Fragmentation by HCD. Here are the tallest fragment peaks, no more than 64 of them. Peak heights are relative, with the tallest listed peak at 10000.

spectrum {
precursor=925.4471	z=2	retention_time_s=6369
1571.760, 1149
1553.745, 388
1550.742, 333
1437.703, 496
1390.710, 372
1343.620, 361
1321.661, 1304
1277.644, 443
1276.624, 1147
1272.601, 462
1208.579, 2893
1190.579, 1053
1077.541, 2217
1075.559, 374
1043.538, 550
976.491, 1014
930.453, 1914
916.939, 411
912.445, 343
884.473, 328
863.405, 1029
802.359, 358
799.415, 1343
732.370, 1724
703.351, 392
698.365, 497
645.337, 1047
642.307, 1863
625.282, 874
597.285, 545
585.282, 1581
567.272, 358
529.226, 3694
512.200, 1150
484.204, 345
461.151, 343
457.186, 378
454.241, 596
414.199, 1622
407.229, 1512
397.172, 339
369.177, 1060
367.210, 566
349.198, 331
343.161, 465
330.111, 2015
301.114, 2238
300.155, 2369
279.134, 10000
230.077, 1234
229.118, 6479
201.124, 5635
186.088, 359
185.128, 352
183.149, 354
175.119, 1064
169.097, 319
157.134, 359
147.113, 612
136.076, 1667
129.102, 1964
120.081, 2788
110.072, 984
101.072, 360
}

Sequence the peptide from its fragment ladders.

Taking the precursor at m/z 925.4471 with its charge of 2+, we get a neutral mass of 1848.880 Da.

Start at 19.018 (water plus a proton) and follow the y series from the C-terminus:
y2 279.134: +260.116 = tentatively L/I + M(+15.99), or P + Y, order unknown
y3 407.229: +128.095 = K
y5 645.337: +238.108 = tentatively H + T, order unknown
y6 732.370: +87.033 = S
y7 863.405: +131.035 = M
y8 976.491: +113.086 = L/I
y9 1077.541: +101.050 = T
y10 1208.579: +131.038 = M
y11 1321.661: +113.082 = L/I
y13 1550.742: +229.081 = tentatively D + N, order unknown
From: last y ion; to: whole peptide (MH+); difference: 299.14 = tentatively L/I + W, order unknown

Stepping through the b ions from the N-terminus, beginning from a proton (1.007):
b2 229.118: +228.111 = tentatively D + L/I, or E + V, or M + P, order unknown
b3 300.155: +71.037 = A
b4 414.199: +114.044 = N
b5 529.226: +115.027 = D
b6 642.307: +113.081 = L/I
b 1571.760: +929.453 = a gap of unknown composition
Between the last b ion and the whole peptide (MH+ - H2O): 260.12 = tentatively L/I + M(+15.99), or P + Y, order unknown

Sequence with mass gaps: (228.111 Da)ANDLMTLMS(238.108 Da)K(260.116 Da). I and L are not distinguished.

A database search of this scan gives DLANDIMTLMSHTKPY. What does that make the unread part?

DL accounts for the 228.111 gap (calc. 228.111).
HT accounts for the 238.108 gap (calc. 238.107).
PY accounts for the 260.116 gap (calc. 260.116).
Calculated mass 1848.875 Da; observed 1848.880 Da.

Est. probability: 99%
Annotated peaks: 279.134 is y2 | 229.118 is b2 | 201.124 is a2 | 529.226 is b5 | 1208.579 is y10 | 300.155 is b3 | 301.114 is internal AND | 1077.541 is y9 | 642.307 is b6 | 732.370 is y6 | 136.076 is immonium Y | 414.199 is b4 | 407.229 is y3 | 1321.661 is y11 | 230.077 is internal ND | 512.200 is b5-NH3 | 1571.760 is b14 | 1190.579 is y10-H2O | 645.337 is y5 | 863.405 is y7 | 976.491 is y8 | 110.072 is immonium H | 625.282 is b6-NH3 | 454.241 is internal SHTK | 367.210 is internal HTK | 343.161 is internal NDI | 916.939 is precursor-NH3 2+ | 1553.745 is b14-H2O | 457.186 is internal MSHT | 157.134 is internal LA-CO | 186.088 is internal AN | 185.128 is internal LA | 397.172 is b4-NH3 | 1550.742 is y13 | 349.198 is internal HTK-H2O